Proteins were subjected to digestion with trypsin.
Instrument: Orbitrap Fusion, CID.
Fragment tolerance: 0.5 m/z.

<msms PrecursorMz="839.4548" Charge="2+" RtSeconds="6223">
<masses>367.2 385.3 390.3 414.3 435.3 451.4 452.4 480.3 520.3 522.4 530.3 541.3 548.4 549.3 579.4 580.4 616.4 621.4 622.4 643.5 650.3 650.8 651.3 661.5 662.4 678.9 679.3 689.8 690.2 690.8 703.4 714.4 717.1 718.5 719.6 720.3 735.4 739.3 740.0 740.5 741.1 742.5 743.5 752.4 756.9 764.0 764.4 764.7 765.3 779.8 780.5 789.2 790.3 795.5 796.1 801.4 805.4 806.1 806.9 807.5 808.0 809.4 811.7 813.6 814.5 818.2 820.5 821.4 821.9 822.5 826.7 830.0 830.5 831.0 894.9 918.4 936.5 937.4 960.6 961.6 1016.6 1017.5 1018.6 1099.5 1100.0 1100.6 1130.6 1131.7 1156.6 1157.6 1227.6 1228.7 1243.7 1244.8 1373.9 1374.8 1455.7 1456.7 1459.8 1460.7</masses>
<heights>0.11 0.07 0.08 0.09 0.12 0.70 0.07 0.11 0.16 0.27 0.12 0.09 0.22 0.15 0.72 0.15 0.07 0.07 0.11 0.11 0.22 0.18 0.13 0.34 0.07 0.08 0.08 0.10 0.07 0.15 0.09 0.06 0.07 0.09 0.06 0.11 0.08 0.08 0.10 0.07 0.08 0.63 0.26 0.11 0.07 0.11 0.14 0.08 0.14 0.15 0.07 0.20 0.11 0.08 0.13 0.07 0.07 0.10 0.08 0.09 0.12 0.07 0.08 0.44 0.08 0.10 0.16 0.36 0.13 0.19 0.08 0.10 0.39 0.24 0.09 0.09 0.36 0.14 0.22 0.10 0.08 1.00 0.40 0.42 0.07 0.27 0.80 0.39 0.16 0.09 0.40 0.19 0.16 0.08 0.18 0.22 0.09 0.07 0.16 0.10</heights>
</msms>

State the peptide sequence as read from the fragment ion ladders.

The precursor, m/z 839.4548 with charge state 2+, has neutral mass 1676.895 Da.

Start at 19.018 (water plus a proton) and follow the y series from the C-terminus:
y1 451.4: +432.4 = K(+304.21)
y2 522.4: +71.0 = A
y3 579.4: +57.0 = G
y4 742.5: +163.1 = Y
y5 813.6: +71.1 = A
y6 960.6: +147.0 = perhaps F, or M(+15.99)
y7 1017.5: +56.9 = G
y8 1130.6: +113.1 = L/I
y9 1243.7: +113.1 = L/I
Spacing between the final y ion and MH+: 434.2 = unidentified residues

The b-ion series, read from the N-terminus, with a start of 1.007 (one proton):
b 435.3: +434.3 = unidentified residues
b 548.4: +113.1 = L/I
b 661.5: +113.1 = L/I
b 718.5: +57.0 = G
b 936.5: +218.0 = tentatively A + F, or A + M(+15.99), or C + D, or M + S, order unknown
b 1099.5: +163.0 = Y
b 1156.6: +57.1 = G
b 1227.6: +71.0 = A
Final b -> MH+ less water: 432.3 = K(+304.21)

From these steps alone: (434.3 Da)LLG(147.0 Da)AYGAK(itraq8). I and L are not distinguished.

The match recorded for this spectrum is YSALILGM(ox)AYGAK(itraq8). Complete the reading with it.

434.3 = YSAL (calculated 434.217)
147.0 = M(ox) (calculated 147.035)
Calculated mass 1676.911 Da; observed 1676.895 Da.

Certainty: firm, 99%
What each peak is:
* 451.4 = y1
* 522.4 = y2
* 579.4 = y3
* 742.5 = y4
* 813.6 = y5
* 960.6 = y6
* 1017.5 = y7
* 1130.6 = y8
* 1243.7 = y9
* 622.4 = y9 2+
* 714.4 = y11 2+
* 435.3 = b4
* 548.4 = b5
* 661.5 = b6
* 718.5 = b7
* 936.5 = b9
* 1099.5 = b10
* 1156.6 = b11
* 1227.6 = b12
* 795.5 = y5-H2O
* 530.3 = b5-H2O
* 643.5 = b6-H2O
* 918.4 = b9-H2O
* 520.3 = a5
* 830.5 = precursor-H2O 2+
* 452.4 = y1 iso1
* 580.4 = y3 iso1
* 662.4 = b6 iso1
* 743.5 = y4 iso1
* 814.5 = y5 iso1
* 937.4 = b9 iso1
* 961.6 = y6 iso1
* 1018.6 = y7 iso1
* 1131.7 = y8 iso1
* 1157.6 = b11 iso1
* 1228.7 = b12 iso1
* 1244.8 = y9 iso1